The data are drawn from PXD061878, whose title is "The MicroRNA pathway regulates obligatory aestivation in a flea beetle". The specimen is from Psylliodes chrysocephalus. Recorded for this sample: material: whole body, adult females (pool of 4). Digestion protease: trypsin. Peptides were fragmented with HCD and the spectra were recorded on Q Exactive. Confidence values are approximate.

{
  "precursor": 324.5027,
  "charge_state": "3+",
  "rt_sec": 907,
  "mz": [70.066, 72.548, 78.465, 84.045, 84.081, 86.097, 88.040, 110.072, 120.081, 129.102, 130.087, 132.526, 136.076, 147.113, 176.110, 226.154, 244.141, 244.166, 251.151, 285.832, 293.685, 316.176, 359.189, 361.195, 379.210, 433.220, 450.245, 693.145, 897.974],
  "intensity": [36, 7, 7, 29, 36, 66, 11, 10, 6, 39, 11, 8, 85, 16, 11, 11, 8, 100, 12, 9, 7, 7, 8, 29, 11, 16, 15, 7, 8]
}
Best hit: HIQAYDPK (99%)
Elemental formula: C44H66N12O13 | Calculated mass: 970.4872 Da | Precursor mass error: -1.0 ppm | Backbone bonds with an ion: 6 of 7 | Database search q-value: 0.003 | Protein: Glutamine synthetase (PSYICH_LOCUS2371, A0A9P0G9M5) | Position in protein: 289-296 | Residues whose order the peaks leave open: H1-I2
Fragment annotation:
70.066	immonium P
84.045	immonium Q-NH3
84.081	immonium K-NH3
86.097	immonium L/I
88.040	immonium D
110.072	immonium H
129.102	y1-H2O
130.087	y1-NH3
136.076	immonium Y
147.113	y1
226.154	y2-H2O
244.166	y2
251.151	b2
359.189	y3
361.195	b3-H2O
379.210	b3
433.220	b4-NH3
450.245	b4